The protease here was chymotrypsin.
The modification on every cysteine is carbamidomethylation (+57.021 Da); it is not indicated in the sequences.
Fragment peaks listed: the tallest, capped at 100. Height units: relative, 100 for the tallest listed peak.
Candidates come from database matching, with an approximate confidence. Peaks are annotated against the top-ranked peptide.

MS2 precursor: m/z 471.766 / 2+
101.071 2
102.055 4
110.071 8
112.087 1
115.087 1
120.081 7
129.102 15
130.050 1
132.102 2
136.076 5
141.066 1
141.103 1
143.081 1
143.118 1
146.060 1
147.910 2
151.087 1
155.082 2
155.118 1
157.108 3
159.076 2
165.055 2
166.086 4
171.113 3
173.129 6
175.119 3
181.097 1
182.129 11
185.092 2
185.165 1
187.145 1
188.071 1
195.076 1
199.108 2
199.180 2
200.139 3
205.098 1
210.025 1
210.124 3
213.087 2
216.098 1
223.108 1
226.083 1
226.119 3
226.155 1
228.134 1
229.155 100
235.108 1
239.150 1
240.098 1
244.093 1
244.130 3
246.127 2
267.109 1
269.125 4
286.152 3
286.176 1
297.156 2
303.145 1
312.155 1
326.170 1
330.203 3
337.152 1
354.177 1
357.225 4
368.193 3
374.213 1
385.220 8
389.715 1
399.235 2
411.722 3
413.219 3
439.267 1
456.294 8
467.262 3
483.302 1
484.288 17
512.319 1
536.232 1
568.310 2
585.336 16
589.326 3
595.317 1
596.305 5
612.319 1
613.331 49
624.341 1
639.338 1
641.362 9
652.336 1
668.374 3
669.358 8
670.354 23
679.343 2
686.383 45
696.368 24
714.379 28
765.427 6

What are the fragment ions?
132.102 y1 +L; 229.155 y2 +P; 330.203 y3 +T; 286.152 b2 +RE; 385.220 b3 +V; 484.288 b4 +V; 613.331 b5 +E; 714.379 b6 +T; 269.125 b2-17; 368.193 b3-17; 467.262 b4-17; 595.317 b5-18; 596.305 b5-17; 696.368 b6-18; 357.225 a3; 456.294 a4; 585.336 a5; 686.383 a6; 171.113 internal TP-28; 181.097 internal TP-18; 199.108 internal TP; 102.055 Imm-E; 112.087 Imm-R-17

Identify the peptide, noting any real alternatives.
REVVETPL
P(correct): 99%

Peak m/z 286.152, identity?
That peak, m/z 286.152, is b2: the first 2 residues (RE), charge 1+.

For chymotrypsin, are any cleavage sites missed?
Zero missed sites.

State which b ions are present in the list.
b2, b3, b4, b5 and b6.

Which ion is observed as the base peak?
That peak, m/z 229.155, is y2: the last 2 residues (PL), charge 1+.